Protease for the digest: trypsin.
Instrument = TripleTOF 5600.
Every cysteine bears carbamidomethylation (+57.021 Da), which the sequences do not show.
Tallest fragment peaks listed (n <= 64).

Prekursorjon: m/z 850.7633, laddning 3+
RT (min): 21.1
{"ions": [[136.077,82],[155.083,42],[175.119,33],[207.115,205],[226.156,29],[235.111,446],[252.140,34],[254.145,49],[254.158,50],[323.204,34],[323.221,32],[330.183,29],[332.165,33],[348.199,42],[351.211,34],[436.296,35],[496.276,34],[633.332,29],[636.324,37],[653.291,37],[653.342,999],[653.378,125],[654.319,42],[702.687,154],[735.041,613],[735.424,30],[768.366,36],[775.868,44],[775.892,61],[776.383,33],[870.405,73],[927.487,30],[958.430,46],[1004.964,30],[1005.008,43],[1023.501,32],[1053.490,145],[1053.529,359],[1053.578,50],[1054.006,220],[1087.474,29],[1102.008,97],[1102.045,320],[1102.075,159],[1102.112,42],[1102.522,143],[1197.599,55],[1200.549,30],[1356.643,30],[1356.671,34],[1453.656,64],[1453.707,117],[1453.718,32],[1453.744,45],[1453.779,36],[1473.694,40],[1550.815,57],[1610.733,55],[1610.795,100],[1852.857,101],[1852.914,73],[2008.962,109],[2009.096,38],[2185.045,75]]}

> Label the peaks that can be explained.
136.077 is immonium Y, 155.083 is internal-PG, 175.119 is y1, 207.115 is a2, 235.111 is b2, 330.183 is b3-H2O, 496.276 is internal-PGVLE, 633.332 is internal-PGVLEH, 636.324 is y5-NH3, 653.342 is y5, 768.366 is y6, 870.405 is y14++, 1005.008 is y17++, 1053.529 is y18++, 1102.045 is y19++, 1197.599 is y10, 1473.694 is y12, 1610.795 is y13, 1852.914 is y15, 2008.962 is y17, 2185.045 is y19-H2O

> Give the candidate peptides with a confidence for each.
YALPPGVLEHFETATRDPSFFR
How sure: high
Alternatives: nothing close

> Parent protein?
Hemocyanin subunit L2 (C7M84_018733, A0A423SGU8), residues 25 to 46 (other genes whose proteins hold it: 18).

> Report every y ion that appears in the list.
y1, y5, y6, y10, y12, y13, y14, y15, y17, y18 and y19.

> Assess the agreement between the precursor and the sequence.
Expected m/z 850.7640; deviation -0.9 ppm.

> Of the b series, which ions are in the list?
b2.